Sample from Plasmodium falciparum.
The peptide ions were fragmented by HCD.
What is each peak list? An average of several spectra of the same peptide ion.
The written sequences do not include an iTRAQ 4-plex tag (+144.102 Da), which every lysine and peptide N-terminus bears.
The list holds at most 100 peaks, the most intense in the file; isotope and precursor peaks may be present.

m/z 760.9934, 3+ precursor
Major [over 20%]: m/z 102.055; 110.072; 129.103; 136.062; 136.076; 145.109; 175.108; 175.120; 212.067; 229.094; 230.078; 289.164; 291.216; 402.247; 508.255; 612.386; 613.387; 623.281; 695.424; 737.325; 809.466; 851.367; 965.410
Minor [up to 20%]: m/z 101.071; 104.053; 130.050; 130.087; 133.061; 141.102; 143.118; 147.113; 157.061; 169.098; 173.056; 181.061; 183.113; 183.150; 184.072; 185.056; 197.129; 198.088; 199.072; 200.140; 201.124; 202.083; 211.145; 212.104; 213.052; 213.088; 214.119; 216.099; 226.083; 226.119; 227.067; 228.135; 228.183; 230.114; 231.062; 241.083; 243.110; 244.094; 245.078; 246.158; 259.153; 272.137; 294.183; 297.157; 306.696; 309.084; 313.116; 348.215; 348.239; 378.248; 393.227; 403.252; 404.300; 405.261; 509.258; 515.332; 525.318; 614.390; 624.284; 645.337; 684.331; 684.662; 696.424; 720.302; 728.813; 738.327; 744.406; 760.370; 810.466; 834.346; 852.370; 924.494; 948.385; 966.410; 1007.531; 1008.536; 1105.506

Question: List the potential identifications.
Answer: TFDDNNNLT[+79.9663]DNT[+79.9663]PLINR
Estimated confidence: confident, 99%

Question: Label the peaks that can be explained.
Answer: 145.11 is tag ion; 175.12 is y(1); 246.16 is b(1); 272.14 is y(2)-17; 289.16 is y(2); 306.70 is y(5)(2+); 348.22 is y(6)-98(2+); 393.23 is b(2); 402.25 is y(3); 403.25 is y(3) isotope; 508.26 is b(3); 509.26 is b(3) isotope; 515.33 is y(4); 612.39 is y(5); 613.39 is y(5) isotope; 614.39 is y(5) 2nd isotope; 623.28 is b(4); 624.28 is b(4) isotope; 695.42 is y(6)-98; 696.42 is y(6)-98 isotope; 720.30 is b(5)-17; 737.33 is b(5); 738.33 is b(5) isotope; 809.47 is y(7)-98; 810.47 is y(7)-98 isotope; 834.35 is b(6)-17; 851.37 is b(6); 852.37 is b(6) isotope; 924.49 is y(8)-98; 948.39 is b(7)-17; 965.41 is b(7); 966.41 is b(7) isotope; 1105.51 is y(9)-98

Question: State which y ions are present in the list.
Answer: y1, y2, y3, y4 and y5.

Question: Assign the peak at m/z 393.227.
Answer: m/z 393.227 is due to b(2), that is, the first 2 residues (TF), charge 1+.

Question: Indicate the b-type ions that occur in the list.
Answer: b1, b2, b3, b4, b5, b6 and b7.